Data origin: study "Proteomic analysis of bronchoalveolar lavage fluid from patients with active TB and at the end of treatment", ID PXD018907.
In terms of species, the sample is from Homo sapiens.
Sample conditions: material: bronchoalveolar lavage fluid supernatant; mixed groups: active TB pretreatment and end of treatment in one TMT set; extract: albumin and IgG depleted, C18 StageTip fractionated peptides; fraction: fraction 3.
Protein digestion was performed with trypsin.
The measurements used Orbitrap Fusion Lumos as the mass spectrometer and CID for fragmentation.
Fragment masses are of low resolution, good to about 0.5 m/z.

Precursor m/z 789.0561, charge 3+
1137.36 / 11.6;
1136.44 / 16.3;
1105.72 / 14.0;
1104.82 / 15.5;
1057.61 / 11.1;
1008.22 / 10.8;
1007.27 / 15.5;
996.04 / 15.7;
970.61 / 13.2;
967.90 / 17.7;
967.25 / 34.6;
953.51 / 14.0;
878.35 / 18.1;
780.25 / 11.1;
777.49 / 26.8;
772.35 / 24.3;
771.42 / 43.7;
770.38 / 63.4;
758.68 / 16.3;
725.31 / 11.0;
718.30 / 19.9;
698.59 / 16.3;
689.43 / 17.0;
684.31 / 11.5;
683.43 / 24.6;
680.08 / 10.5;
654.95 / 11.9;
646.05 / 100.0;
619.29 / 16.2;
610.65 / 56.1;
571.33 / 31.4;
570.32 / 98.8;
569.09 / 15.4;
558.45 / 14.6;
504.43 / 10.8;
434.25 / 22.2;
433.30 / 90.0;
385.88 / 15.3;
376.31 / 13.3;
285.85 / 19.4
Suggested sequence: (tmt)-AEQC(cam)C(cam)EETASSISLHGK(tmt)
Posterior probability: 99%
Next best: none close
Elemental formula: C91[13C]8H163N25[15N]2O35S2 | Theoretical neutral mass: 2364.1455 Da | Precursor error: +0.4 ppm | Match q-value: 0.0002 | Protein: Complement component C9 (C9, P02748) | Protein positions: 251-267 | Organism: Homo sapiens | Precursor neutral mass: 2364.146 Da | Order taken from the database: A1-C4, S11-I12
Labelled peaks:
| m/z | ion |
|---|---|
| 285.85 | y3(2+) |
| 376.31 | y1 |
| 385.88 | y5(2+) |
| 433.30 | y2 |
| 434.25 | y2 iso1 |
| 570.32 | y3 |
| 571.33 | y3 iso1 |
| 619.29 | b8(2+) |
| 646.05 | y15(3+) or b9-18(2+) |
| 654.95 | b9(2+) |
| 680.08 | y11(2+) |
| 683.43 | y4 |
| 684.31 | y4 iso1 |
| 698.59 | b10(2+) |
| 718.30 | b4 |
| 770.38 | y5 |
| 878.35 | b5 |
| 953.51 | y7-17 |
| 967.25 | b15(2+) |
| 970.61 | y7 |
| 1007.27 | b6 |
| 1008.22 | b6 iso1 |
| 1057.61 | y8 |
| 1136.44 | b7 |
| 1137.36 | b7 iso1 |